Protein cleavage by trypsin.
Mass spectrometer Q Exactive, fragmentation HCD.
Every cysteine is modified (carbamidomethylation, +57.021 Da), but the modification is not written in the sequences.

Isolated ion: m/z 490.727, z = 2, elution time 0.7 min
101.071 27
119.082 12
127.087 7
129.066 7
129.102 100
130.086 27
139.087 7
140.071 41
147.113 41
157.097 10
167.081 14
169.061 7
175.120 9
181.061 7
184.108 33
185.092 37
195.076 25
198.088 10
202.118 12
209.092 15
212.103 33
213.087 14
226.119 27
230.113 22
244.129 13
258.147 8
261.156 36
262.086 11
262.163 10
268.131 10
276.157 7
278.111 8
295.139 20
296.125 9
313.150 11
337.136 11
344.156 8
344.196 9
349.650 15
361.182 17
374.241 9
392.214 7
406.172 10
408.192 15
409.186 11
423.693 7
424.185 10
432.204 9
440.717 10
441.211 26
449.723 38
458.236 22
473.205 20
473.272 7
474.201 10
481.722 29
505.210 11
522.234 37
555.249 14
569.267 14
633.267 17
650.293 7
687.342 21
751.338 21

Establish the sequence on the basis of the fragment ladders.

Converting the precursor at m/z 490.727 (2+) to neutral mass gives 979.439 Da.

With water plus a proton (19.018) as the starting point, the y ladder from the C-terminus reads:
y1 147.113: +128.095 = K
y2 261.156: +114.043 = N
y3 408.192: +147.036 = M(+15.99)
y4 522.234: +114.042 = N
y5 650.293: +128.059 = Q
y6 751.338: +101.045 = T
Last y ion to whole peptide (MH+): 229.11 = a gap that may be Q + T (this step gives no order)

Together the steps give (229.11 Da)TQNM[Oxidation]NK, with each open stretch written as its mass.

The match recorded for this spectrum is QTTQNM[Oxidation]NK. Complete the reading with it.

229.11: QT, 229.106 by calculation
Whole peptide: calculated 979.439 Da, measured 979.439.

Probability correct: 99%
Labelled peaks: 129.10 -> y1-H2O | 147.11 -> y1 | 522.23 -> y4 | 261.16 -> y2 | 212.10 -> b2-H2O | 481.72 -> precursor-H2O 2+ | 101.07 -> a1 | 130.09 -> y1-NH3 | 441.21 -> b4-H2O | 230.11 -> b2 | 458.24 -> y4-CH4SO | 687.34 -> y6-CH4SO | 751.34 -> y6 | 633.27 -> y5-NH3 | 408.19 -> y3 | 213.09 -> b2-NH3 | 555.25 -> b5-H2O | 244.13 -> y2-NH3 | 202.12 -> a2 | 505.21 -> y4-NH3 | 313.15 -> b3-H2O | 344.16 -> int TQN | 650.29 -> y5